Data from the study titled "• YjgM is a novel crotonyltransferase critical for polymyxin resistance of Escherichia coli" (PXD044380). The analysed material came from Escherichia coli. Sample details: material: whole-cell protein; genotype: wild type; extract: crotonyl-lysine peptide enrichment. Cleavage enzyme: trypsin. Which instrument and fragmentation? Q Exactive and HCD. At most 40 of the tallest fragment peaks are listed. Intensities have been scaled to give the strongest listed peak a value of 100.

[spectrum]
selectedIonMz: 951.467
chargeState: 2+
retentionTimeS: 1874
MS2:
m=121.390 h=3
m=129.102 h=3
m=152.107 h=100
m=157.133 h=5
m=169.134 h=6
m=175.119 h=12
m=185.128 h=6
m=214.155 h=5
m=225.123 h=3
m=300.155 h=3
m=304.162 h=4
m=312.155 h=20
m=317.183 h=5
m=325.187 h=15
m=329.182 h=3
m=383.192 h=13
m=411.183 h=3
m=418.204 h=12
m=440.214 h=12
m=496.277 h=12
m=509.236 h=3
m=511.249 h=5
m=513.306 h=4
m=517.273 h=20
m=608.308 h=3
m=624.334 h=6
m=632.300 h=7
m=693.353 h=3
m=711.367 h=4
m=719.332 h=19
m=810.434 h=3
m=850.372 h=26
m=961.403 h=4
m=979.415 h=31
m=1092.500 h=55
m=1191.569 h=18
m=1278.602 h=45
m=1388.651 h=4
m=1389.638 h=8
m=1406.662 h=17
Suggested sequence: LADK(+68.03)QSVLEMSDVNER, 0.99
PTMs: crotonylation on K4
Chemical formula: C79H132N22O30S
Bonds covered: 14 of 15
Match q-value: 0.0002
Species: Escherichia coli
Precursor neutral mass: 1900.919 Da
Residues the ladder does not order: L1-A2
What each peak is:
1092.500	y9
1278.602	y11
979.415	y8
850.372	y7
312.155	int DK(+68.03)
517.273	y4
719.332	y6
1191.569	y10
1406.662	y12
325.187	int K(+68.03)Q
383.192	int ADK(+68.03)
175.119	y1
418.204	y3
440.214	int DK(+68.03)Q
496.277	b4
1389.638	y12-NH3
632.300	y5
624.334	b5
185.128	b2
511.249	int ADK(+68.03)Q
157.133	a2
961.403	y8-H2O
304.162	y2
711.367	b6
1388.651	y12-H2O
810.434	b7
300.155	b3
693.353	b6-H2O